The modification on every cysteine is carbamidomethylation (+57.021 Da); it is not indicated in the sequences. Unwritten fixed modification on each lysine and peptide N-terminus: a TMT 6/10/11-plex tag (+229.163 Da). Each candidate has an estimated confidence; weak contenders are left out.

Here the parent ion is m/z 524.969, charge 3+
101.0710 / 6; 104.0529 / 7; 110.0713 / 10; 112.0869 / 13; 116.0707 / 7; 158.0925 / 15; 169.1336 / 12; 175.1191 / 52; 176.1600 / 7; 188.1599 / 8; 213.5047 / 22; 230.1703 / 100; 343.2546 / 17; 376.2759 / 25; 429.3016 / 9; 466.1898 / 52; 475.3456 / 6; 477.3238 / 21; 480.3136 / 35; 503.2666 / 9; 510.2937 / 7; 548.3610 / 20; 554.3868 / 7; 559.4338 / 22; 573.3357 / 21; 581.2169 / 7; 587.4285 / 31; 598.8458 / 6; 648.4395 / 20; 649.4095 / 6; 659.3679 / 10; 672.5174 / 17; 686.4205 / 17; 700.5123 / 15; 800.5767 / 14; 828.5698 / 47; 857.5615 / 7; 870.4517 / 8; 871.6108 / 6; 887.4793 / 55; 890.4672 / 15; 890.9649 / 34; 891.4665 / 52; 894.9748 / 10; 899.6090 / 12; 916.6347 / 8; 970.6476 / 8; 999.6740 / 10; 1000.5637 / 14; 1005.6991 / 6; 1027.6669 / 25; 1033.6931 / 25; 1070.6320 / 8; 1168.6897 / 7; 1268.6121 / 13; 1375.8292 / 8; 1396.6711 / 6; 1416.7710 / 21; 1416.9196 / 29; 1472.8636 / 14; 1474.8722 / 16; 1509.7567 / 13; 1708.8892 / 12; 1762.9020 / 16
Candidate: GTDRLDLPVTTR
Chance of being right: 99%
Could also be: n/a
Mods: only the fixed ones
Theoretical neutral mass: 1571.8834 Da
Cleavages seen: 6 of 11
Protein's organism: Homo sapiens
Precursor neutral mass: 1571.885 Da
Residues the ladder does not order: G1-D3, L5-D6, P8-V9
Peak identities:
  112.0869 Imm-R-NH3
  158.0925 y1-NH3
  175.1191 y1
  230.1703 cleaved tag
  503.2666 b3
  573.3357 y5
  598.8458 b9 2+
  659.3679 b4
  686.4205 y6
  870.4517 b6-NH3
  887.4793 b6
  1000.5637 b7
  1070.6320 y9

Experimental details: Source species: Homo sapiens. Conditions of this sample: material: esophageal biopsy; multiplexed: Barrett's esophagus, paired adjacent normal and non-Barrett's control biopsies. Protease for the digest: trypsin. Instrument = Q Exactive HF-X. Multiply charged fragments may be listed at their singly charged m/z, since the data were charge-deconvoluted.